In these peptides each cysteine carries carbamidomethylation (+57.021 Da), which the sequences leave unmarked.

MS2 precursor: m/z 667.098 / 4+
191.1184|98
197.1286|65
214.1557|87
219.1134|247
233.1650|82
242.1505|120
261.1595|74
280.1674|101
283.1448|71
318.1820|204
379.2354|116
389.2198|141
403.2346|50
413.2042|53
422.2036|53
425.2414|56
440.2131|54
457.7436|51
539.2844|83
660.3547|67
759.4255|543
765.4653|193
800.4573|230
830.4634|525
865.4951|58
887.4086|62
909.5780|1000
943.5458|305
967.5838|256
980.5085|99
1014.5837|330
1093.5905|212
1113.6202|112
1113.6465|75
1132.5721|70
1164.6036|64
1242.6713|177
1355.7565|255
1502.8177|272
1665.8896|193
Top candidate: EIQSVQSDIYFLEGQKPQDTIVK [90%]
Calculated mass: 2664.3647 Da
Bonds covered: 7 of 22
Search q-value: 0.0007
Source protein: Periplakin isoform X1 (ppl, A0AC58IPA3)
Location: 920-942
Matched peaks:
y7: 800.46
y10: 1113.62
y11: 1242.67
y12: 1355.76
y13: 1502.82
y14: 1665.89
b8: 887.41
b4-H2O: 440.21
b5-H2O: 539.28

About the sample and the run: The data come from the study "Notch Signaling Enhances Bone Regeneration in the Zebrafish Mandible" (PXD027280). This sample is of Danio rerio origin. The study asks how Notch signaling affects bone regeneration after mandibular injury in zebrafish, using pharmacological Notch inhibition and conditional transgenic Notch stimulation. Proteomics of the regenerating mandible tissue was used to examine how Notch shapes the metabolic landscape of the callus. Sample details: material: regenerating mandible tissue. The digesting enzyme was trypsin. Acquired on Q Exactive HF. Charge deconvolution was applied to those fragments whose charge was readable.